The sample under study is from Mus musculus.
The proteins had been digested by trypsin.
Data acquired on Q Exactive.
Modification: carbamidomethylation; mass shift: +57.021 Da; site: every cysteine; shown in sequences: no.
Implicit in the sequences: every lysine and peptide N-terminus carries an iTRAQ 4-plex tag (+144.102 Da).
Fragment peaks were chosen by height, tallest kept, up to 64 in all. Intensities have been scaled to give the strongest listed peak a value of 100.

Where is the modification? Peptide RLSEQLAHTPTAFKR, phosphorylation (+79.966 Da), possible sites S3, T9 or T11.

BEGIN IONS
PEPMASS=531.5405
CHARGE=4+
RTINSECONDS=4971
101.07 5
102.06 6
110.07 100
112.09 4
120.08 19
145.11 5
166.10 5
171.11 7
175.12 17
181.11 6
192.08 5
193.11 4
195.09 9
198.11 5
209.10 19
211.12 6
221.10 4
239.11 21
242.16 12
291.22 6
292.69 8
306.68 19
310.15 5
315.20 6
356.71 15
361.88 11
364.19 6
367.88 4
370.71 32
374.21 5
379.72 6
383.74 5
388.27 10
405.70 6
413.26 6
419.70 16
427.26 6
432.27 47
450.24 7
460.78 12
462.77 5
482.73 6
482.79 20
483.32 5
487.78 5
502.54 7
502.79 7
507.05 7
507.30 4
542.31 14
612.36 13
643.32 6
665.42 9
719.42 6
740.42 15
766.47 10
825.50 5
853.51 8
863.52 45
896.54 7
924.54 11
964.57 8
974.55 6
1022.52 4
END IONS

ion(s): b5++ at 419.70, y7++ at 482.79 and y7 at 964.57 | fits: S3 | does not fit: T9. y6++ at 432.27, y7++ at 482.79 and y6 at 863.52 can be matched with the modification on S3, but not with it on T11. Site: S3. Peptide: RLS[Phospho]EQLAHTPTAFKR.

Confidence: confident, 99%
Assignments:
101.07 → imm. Q
102.06 → imm. E
110.07 → imm. H
112.09 → imm. R-NH3
120.08 → imm. F
145.11 → cleaved tag
175.12 → y1
181.11 → internal-AH-CO
209.10 → internal-AH
211.12 → internal-HT-CO
221.10 → internal-HT-H2O
239.11 → internal-HT
242.16 → b3-H3PO4++
306.68 → b4-H3PO4++
310.15 → internal-AHT
367.88 → y8+++
370.71 → b5-H3PO4++
383.74 → y5++
419.70 → b5++
427.26 → b6-H3PO4++
432.27 → y6++
462.77 → b7-H3PO4++
482.79 → y7++
483.32 → b3-H3PO4
507.05 → precursor-H3PO4++++
507.30 → precursor-H3PO4++++ isotope
542.31 → y8-H2O++
612.36 → b4-H3PO4
665.42 → y4
740.42 → b5-H3PO4
766.47 → y5
853.51 → b6-H3PO4
863.52 → y6
924.54 → b7-H3PO4
964.57 → y7
1022.52 → b7